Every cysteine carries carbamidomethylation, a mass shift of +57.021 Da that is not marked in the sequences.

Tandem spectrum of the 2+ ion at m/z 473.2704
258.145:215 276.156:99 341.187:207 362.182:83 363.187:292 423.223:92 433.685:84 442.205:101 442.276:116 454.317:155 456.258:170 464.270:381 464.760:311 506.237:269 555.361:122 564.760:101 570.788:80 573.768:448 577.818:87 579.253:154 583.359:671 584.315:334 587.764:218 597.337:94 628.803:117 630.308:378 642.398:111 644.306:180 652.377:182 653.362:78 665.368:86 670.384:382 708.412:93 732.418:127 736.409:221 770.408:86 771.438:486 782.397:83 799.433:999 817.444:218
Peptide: RLALESEK
Est. probability: 0.90
Chemical formula: C40H72N12O14 | Matched intensity: 52% | Species: Myxococcus xanthus | Order not fixed by the main ion series: R1-L4
Interpreted peaks:
* 258.145 = y_2-H2O
* 276.156 = y_2
* 363.187 = y_3
* 454.317 = b_4
* 464.270 = precursor-H2O^2+
* 464.760 = precursor-NH3^2+
* 555.361 = a_5
* 583.359 = b_5
* 642.398 = a_6
* 652.377 = b_6-H2O
* 653.362 = b_6-NH3
* 670.384 = b_6
* 771.438 = y_7-H2O
* 782.397 = b_7-NH3
* 799.433 = b_7

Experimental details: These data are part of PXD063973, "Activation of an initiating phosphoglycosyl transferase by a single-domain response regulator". The sample was prepared from Myxococcus xanthus DK 1622. The study asks how the phosphorylated single-domain response regulator EpsW activates exopolysaccharide biosynthesis in Myxococcus xanthus. It compares whole-cell proteomes of an epsW deletion mutant and wild type, and uses MiniTurbo proximity labelling (mTurbo-EpsW versus an sfGFP-mTurbo control) in wild type, difE and difD difG mutant backgrounds to find EpsW interaction partners. Sample details: strain: DK1622 background; material: cells. Protein digestion was performed with trypsin. Measured on Orbitrap Exploris 480 (HCD).